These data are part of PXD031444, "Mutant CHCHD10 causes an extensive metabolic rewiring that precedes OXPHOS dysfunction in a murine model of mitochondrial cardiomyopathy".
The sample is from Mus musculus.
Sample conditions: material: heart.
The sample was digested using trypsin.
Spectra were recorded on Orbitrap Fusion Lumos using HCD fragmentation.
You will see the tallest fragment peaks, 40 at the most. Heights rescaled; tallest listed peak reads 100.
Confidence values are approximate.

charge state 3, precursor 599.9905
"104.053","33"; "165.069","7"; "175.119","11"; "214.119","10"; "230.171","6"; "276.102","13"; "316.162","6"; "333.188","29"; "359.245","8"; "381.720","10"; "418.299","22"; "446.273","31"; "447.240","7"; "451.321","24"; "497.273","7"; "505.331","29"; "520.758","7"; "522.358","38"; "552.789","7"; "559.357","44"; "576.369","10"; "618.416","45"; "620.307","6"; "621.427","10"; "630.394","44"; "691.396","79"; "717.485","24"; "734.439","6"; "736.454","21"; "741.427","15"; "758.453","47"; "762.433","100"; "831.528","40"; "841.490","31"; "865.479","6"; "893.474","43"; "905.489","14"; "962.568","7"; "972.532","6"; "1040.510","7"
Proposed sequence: [+304.2071]-ISADAMM[+15.9949]QALLGTR
Est. probability: 0.99
Mods: a TMTpro tag on the N-terminus and oxidation on M7
Error: +2.6 ppm
Share of listed intensity explained: 69%
Bonds covered: 12 of 13
Source protein: Troponin I, cardiac muscle (Tnni3, P48787)
Organism: Mus musculus
Precursor neutral mass: 1796.950 Da
Order taken from the database: G12-T13
Ion assignments: Imm-M 104.053; y1 175.119; int(M[+15.9949]Q) 276.102; y3-17 316.162; y3 333.188; b1 418.299; y4 446.273; b2 505.331; y5 559.357; b3 576.369; y6 630.394; b4 691.396; a5 734.439; y7-17 741.427; y7 758.453; b5 762.433; y8-64 841.490; a6 865.479; b6 893.474; y8 905.489; y9-64 972.532; b7 1040.510
Likely also present: [+304.2071]-TVIVNMVDVAK[+304.2071] (3+), giving y1 451.321; y2 522.358; b3 618.416; y3 621.427; b4 717.485; y4 736.454; b5 831.528; b6 962.568